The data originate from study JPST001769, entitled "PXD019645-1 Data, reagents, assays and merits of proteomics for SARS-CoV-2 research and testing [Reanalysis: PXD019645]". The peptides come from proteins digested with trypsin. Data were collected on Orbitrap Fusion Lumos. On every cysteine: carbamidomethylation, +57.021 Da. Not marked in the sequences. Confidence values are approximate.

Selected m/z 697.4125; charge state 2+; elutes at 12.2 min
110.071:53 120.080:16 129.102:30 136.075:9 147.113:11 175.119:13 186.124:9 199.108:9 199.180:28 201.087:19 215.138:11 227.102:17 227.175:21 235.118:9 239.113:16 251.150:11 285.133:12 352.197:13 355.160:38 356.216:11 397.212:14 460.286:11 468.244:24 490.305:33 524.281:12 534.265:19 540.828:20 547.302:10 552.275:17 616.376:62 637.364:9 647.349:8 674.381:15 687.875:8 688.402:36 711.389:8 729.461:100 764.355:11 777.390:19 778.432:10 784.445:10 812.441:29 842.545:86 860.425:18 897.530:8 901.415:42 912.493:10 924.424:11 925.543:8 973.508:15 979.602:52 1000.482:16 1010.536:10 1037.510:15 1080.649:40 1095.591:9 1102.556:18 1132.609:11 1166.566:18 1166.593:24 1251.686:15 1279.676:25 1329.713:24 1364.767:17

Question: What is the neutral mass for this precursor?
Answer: Taking the proton mass 1.00728 off the m/z and then multiplying by 2 gives 1392.810 Da.

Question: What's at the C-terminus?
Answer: Arginine, written R.

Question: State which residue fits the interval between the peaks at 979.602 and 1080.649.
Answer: Gap of 101.047 observed, consistent with residue mass 101.048 for threonine (T).

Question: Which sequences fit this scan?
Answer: EAITHLLGVALTR (0.99)

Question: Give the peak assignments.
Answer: 110.071 -> imm. H | 175.119 -> y1 | 199.180 -> internal LL-CO | 201.087 -> b2 | 215.138 -> internal IT | 227.175 -> internal LL | 239.113 -> internal TH | 251.150 -> internal HL | 352.197 -> internal ITH | 397.212 -> b4-H2O | 460.286 -> y4 | 490.305 -> y9++ | 524.281 -> a5 | 534.265 -> b5-H2O | 540.828 -> y10++ | 552.275 -> b5 | 616.376 -> y6 | 647.349 -> b6-H2O | 688.402 -> prec-H2O++ | 729.461 -> y7 | 842.545 -> y8 | 979.602 -> y9 | 1080.649 -> y10

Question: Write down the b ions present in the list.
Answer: b2 and b5.

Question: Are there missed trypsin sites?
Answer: It has none.

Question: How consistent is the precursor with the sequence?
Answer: The m/z calculates to 697.4117, so the error is +1.1 ppm.

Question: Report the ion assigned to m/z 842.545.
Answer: What appears at m/z 842.545 is y8, namely the last 8 residues (LLGVALTR), charge 1+.